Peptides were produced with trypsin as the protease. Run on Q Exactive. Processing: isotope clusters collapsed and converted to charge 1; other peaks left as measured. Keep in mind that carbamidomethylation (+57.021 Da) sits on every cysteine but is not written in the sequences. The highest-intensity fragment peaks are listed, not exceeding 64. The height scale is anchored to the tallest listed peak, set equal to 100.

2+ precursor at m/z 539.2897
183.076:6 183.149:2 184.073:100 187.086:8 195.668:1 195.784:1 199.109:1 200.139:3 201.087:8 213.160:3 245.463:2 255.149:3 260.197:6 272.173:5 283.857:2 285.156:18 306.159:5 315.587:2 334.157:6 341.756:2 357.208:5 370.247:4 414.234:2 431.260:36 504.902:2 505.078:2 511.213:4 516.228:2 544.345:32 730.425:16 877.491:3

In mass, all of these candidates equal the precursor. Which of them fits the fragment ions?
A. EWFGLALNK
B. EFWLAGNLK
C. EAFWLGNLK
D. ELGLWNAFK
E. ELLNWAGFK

Candidate C.

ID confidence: confident, 99%
Marked peaks:
431.260	y4
544.345	y5
285.156	LGN internal
730.425	y6
201.087	b2
183.076	b2-H2O
260.197	y2
877.491	y7
516.228	b4-H2O
414.234	y4-NH3